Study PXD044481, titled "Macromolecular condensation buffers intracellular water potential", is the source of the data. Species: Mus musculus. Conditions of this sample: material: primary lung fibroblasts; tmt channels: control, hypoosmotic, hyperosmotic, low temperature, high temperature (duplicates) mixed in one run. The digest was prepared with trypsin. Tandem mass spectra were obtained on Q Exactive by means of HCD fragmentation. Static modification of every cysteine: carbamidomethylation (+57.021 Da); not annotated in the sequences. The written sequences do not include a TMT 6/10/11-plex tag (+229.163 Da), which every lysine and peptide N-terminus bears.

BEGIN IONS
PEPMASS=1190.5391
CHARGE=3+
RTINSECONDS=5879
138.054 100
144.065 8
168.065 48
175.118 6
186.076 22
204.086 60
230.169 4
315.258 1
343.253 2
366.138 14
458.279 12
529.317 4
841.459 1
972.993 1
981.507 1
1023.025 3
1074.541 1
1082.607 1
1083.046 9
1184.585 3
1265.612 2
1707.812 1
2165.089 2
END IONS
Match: LDAPTNLQFVNETDR with an N-glycan of about 1607 Da, composition not settled, taking the precursor as the M+1 isotope peak - very likely
Neutral mass: 3568.595 Da
Assignments: 138.054 ox HexNAc fragment, 144.065 ox HexNAc fragment, 168.065 ox HexNAc-2H2O, 175.118 y1, 186.076 ox HexNAc-H2O, 204.086 ox HexNAc, 230.169 intact tag, 315.258 a1, 343.253 b1, 366.138 ox HexHexNAc, 458.279 b2, 529.317 b3, 841.459 b6, 981.507 Y0^2, 1082.607 b8, 1083.046 Y1^2, 1184.585 Y2^2, 1265.612 Y3^2, 2165.089 Y1